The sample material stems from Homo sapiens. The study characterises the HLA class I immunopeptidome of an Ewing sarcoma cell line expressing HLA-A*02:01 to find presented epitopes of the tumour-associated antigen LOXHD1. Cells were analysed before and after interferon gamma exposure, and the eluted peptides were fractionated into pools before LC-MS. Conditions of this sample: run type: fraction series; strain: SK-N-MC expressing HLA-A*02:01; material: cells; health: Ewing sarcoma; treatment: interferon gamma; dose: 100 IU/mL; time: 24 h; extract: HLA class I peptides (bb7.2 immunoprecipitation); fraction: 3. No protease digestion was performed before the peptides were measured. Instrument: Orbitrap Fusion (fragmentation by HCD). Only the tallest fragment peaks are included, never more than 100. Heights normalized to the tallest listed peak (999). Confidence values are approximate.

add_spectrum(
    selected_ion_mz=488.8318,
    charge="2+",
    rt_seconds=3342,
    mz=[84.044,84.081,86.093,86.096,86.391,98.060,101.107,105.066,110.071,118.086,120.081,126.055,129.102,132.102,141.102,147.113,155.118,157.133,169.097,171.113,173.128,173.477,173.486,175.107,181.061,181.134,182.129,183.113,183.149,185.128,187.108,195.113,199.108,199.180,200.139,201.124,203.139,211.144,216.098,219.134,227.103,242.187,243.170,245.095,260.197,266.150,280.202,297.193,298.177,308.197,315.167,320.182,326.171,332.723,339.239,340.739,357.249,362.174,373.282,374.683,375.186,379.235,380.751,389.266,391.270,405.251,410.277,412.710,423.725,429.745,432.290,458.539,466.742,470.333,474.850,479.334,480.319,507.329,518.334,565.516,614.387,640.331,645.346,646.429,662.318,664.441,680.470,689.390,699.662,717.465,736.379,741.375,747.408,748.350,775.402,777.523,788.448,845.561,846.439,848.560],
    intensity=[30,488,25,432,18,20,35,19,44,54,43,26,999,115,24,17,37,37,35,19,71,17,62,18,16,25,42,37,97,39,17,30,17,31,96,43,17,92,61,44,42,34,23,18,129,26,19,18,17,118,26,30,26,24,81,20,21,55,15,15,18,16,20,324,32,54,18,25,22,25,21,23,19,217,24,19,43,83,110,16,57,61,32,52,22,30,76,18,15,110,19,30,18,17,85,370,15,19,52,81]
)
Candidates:
  KAPPIPLKL (prob. 99%)
Error: +1.0 ppm; Backbone bonds with an ion: 7 of 8; Protein: MAX gene-associated protein (MGA, Q8IWI9); Protein positions: 2397-2405; Protein's organism: Homo sapiens; Order not shown by the fragments: P4-I5
What each peak is: 84.081 -> imm(K-NH3) | 86.096 -> imm(L/I) | 101.107 -> a1 | 132.102 -> y1 | 182.129 -> b2-H2O | 183.113 -> b2-NH3 | 200.139 -> b2 | 242.187 -> y2-H2O | 243.170 -> y2-NH3 | 260.197 -> y2 | 266.150 -> int(APP) | 297.193 -> b3 | 308.197 -> int(PPI) | 339.239 -> int(PLK) | 340.739 -> y6 2+ | 373.282 -> y3 | 379.235 -> int(APPI) | 380.751 -> y7-NH3 2+ | 389.266 -> y7 2+ | 405.251 -> int(PPIP) | 470.333 -> y4 | 479.334 -> a5 | 480.319 -> p-NH3 2+ | 507.329 -> b5 | 518.334 -> int(PPIPL) | 646.429 -> int(PPIPLK) | 680.470 -> y6 | 717.465 -> b7 | 777.523 -> y7 | 845.561 -> b8 | 848.560 -> y8